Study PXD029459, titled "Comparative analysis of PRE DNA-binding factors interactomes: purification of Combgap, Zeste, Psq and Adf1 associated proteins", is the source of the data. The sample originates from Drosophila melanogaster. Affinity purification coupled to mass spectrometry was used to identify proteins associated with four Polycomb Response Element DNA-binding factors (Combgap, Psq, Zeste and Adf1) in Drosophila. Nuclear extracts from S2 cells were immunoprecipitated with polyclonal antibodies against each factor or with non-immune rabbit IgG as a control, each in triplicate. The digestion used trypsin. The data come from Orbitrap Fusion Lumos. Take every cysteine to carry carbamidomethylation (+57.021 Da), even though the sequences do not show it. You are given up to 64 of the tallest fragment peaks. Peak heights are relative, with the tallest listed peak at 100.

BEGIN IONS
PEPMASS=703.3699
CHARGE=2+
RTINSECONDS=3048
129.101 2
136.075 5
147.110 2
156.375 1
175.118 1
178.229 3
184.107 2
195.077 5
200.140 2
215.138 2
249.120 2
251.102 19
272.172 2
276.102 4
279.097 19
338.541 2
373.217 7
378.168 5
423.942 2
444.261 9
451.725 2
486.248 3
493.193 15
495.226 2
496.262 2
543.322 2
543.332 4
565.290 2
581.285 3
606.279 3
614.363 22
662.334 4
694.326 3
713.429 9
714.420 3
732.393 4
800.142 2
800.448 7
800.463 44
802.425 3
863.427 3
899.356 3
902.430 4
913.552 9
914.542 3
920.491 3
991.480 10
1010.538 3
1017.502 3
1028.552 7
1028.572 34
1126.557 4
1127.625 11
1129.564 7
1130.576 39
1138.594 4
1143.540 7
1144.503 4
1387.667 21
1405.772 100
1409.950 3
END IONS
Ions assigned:
| m/z | ion |
|---|---|
| 175.118 | y(1) |
| 272.172 | y(2) |
| 373.217 | y(3) |
| 444.261 | y(4) |
| 543.322 | y(5) |
| 614.363 | y(6) |
| 713.429 | y(7) |
| 800.463 | y(8) |
| 913.552 | y(9) |
| 1028.572 | y(10) |
| 1127.625 | y(11) |
| 279.097 | b(2) |
| 378.168 | b(3) |
| 493.193 | b(4) |
| 606.279 | b(5) |
| 863.427 | b(8) |
| 251.102 | a(2) |
| 136.075 | immonium Y |
Peptide call: DYVDISVAVATPR, almost certain
Mods: none
Calculated mass: 1404.7249 Da
Precursor error: +0.3 ppm
Bonds covered: 11 of 12
Organism: Drosophila melanogaster
Precursor neutral mass: 1404.725 Da
Order not fixed by the main ion series: D1-Y2